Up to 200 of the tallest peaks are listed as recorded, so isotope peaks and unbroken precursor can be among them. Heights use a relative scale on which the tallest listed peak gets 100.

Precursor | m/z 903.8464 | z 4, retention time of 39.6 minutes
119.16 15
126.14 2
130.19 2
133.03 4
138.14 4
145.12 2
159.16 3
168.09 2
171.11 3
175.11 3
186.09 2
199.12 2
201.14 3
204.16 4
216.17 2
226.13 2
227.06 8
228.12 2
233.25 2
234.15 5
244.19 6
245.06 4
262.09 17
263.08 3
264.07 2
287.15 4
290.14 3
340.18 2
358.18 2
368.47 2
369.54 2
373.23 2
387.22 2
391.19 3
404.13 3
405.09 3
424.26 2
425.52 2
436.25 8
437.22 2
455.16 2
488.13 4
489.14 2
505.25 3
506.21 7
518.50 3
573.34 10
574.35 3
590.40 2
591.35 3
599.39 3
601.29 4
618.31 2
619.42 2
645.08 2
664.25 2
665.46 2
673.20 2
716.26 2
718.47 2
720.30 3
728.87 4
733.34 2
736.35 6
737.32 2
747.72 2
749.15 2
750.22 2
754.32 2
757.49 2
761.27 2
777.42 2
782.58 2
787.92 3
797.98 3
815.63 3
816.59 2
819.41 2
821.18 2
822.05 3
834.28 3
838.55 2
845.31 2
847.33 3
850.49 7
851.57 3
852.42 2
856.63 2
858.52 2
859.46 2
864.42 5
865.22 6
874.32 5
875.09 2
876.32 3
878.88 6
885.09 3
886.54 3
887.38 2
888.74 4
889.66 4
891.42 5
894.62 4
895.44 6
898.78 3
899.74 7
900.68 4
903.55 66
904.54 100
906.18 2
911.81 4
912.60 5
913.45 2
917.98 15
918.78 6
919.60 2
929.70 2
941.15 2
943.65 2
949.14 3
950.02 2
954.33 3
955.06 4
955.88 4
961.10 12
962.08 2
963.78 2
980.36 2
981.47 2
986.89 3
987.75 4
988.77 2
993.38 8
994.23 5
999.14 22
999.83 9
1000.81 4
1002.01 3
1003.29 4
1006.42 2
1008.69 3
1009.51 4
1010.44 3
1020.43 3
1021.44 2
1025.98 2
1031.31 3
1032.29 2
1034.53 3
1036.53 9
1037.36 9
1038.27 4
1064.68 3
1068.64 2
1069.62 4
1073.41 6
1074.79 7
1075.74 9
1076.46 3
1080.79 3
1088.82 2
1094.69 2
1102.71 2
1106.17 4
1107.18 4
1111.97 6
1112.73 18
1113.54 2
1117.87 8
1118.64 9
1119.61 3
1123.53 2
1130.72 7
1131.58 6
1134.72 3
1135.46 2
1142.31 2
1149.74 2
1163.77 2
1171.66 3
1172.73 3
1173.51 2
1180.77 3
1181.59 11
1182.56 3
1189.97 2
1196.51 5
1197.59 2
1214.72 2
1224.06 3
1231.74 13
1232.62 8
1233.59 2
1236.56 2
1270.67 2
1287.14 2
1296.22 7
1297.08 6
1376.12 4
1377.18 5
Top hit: TC(+57.02)Q(+0.98)DINEC(+57.02)ETTNEC(+57.02)REDEMC(+57.02)WNYHGGFR
ID confidence: leaning, 70%
Close rivals: TC(+57.02)QDINEC(+57.02)ETTN(+0.98)EC(+57.02)REDEMC(+57.02)WNYHGGFR - doubtful, 20%; TC(+57.02)QDIN(+0.98)EC(+57.02)ETTNEC(+57.02)REDEMC(+57.02)WNYHGGFR - doubtful, 5%
Protein: EGF-containing fibulin-like extracellular matrix protein 1 (EFEMP1, Q12805); Protein positions: 331-358; Organism: Homo sapiens
Fragment assignments (best match):
| m/z | ion |
|---|---|
| 159.16 | imm W |
| 175.11 | y(1) |
| 234.15 | a(2) |
| 262.09 | b(2) |
| 391.19 | b(3) |
| 436.25 | y(4) |
| 437.22 | y(4)+i |
| 506.21 | b(4) |
| 573.34 | y(5) |
| 574.35 | y(5)+i |
| 601.29 | b(5)-H2O |
| 733.34 | b(6) |
| 736.35 | y(6) |
| 737.32 | y(6)+i |
| 845.31 | b(7)-NH3 |
| 850.49 | y(7) |
| 851.57 | y(7)+i |
| 878.88 | b(14)^2 |
| 899.74 | p-H2O^4 |
| 917.98 | y(21)^3 |
| 961.10 | y(22)^3 |
| 999.14 | y(23)^3 |
| 1036.53 | y(8) |
| 1074.79 | y(25)^3 |
| 1117.87 | y(26)^3 |
| 1130.72 | y(17)^2 |
| 1196.51 | y(9) |
| 1197.59 | y(9)+i |
| 1231.74 | y(19)^2 |
| 1296.22 | y(20)^2 |
| 1376.12 | y(21)^2 |

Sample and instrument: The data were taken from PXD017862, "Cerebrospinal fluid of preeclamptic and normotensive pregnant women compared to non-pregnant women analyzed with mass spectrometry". Source organism: Homo sapiens. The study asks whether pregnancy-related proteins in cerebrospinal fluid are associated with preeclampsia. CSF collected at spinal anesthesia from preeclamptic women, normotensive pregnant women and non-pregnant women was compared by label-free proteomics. CSF (1 mL) taken before anesthetic administration, centrifuged within one hour, stored at -80 °C; label-free LC-MS/MS on an Orbitrap Fusion Lumos. Conditions of this sample: material: cerebrospinal fluid; clinical group: non-pregnant. Digestion: trypsin. Acquired on Orbitrap Fusion Lumos with HCD. Low-resolution MS/MS; allow 0.5 m/z on fragment masses.